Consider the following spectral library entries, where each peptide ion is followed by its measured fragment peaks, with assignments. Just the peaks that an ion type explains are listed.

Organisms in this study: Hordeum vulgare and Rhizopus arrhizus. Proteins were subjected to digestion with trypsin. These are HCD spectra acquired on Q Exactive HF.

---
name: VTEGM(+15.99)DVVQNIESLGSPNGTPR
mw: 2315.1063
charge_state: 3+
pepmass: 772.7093
x: [173.128, 200.139, 201.123, 228.134, 243.108, 272.171, 631.246, 641.335, 728.361, 730.302, 748.315, 767.372, 785.392, 847.374, 898.468, 985.491, 1089.489, 1114.536]
abundance: [17.11, 12.68, 9.16, 7.18, 8.47, 17.26, 10.53, 47.85, 23.36, 9.83, 27.86, 12.59, 100.00, 10.91, 15.08, 33.50, 15.19, 31.03]
assignment: ["a2", "internal VQ-CO", "b2", "internal VQ", "internal QN", "y2", "b6-H2O", "y6", "y7", "b7-H2O", "b7", "y8-H2O", "y8", "b8", "y9", "y10", "b10", "y11"]
Reliability: 99%

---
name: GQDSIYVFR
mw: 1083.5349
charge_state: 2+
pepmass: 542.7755
x: [84.045, 86.097, 120.081, 136.075, 169.060, 175.120, 186.087, 322.188, 421.256, 584.316, 697.403, 784.429, 899.451]
abundance: [43.10, 95.45, 17.33, 15.47, 67.33, 20.03, 76.53, 19.52, 25.20, 100.00, 20.36, 53.58, 73.34]
assignment: ["imm(Q-NH3)", "imm(L/I)", "imm(F)", "imm(Y)", "b2-NH3", "y1", "b2", "y2", "y3", "y4", "y5", "y6", "y7"]
Reliability: 99%

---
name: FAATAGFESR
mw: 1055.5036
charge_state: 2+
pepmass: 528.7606
x: [120.081, 155.082, 173.091, 175.120, 191.118, 219.113, 262.151, 391.198, 595.282, 666.323, 767.364, 838.410]
abundance: [100.00, 7.81, 11.55, 8.59, 37.92, 32.96, 11.76, 6.79, 28.47, 23.44, 20.45, 18.16]
assignment: ["imm(F)", "internal AT-H2O", "internal AT", "y1", "a2", "b2", "y2", "b4", "y5", "b7", "y7", "y8"]
Reliability: 99%